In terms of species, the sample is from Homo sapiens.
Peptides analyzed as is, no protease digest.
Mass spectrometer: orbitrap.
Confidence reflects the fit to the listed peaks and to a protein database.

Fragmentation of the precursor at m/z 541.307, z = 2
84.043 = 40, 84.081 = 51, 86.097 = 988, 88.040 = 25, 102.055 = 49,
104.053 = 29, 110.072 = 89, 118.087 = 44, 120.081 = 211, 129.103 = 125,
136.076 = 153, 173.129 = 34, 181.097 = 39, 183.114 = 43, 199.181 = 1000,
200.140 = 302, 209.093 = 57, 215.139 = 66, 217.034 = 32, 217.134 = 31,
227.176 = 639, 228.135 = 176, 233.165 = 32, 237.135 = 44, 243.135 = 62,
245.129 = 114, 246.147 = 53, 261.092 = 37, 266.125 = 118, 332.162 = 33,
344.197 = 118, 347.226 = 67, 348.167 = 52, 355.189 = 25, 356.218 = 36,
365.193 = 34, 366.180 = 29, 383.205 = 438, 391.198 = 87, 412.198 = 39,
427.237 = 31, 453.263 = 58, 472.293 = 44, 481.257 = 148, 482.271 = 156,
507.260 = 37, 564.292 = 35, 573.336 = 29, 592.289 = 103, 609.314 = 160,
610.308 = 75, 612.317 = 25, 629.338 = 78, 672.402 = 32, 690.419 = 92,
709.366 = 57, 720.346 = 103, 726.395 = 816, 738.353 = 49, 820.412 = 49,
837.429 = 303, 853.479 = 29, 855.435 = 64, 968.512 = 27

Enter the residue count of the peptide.
It contains 9 residues.

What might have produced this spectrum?
LLEPFVHQV, confident, 99%

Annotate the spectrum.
{"imm E-H2O": 84.04, "imm L/I": 86.10, "imm E": 102.06, "imm H": 110.07, "y1": 118.09, "imm F": 120.08, "a2": 199.18, "LE-CO internal": 215.14, "PF-CO internal": 217.13, "b2": 227.18, "y2-H2O": 228.14, "VH internal": 237.14, "LE internal": 243.14, "PF internal": 245.13, "y2": 246.15, "HQ internal": 266.13, "PFV internal": 344.20, "y6-NH3^2": 355.19, "b3": 356.22, "y3-H2O": 365.19, "y3-NH3": 366.18, "y3": 383.21, "b4": 453.26, "PFVH internal": 481.26, "y4": 482.27, "PFVHQ internal": 609.31, "y5-NH3": 612.32, "y5": 629.34, "y6-NH3": 709.37, "y6": 726.40, "y7-H2O": 837.43, "y7": 855.44, "y8": 968.51}

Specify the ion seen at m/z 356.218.
m/z 356.218 is due to b3, that is, the first 3 residues (LLE), charge 1+.

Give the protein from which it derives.
Inositol hexakisphosphate kinase 2 (IP6K2, Q9UHH9), residues 18 to 26.

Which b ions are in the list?
b2, b3 and b4.

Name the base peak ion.
That peak, m/z 199.181, is a2: the first 2 residues (LL), charge 1+, minus CO.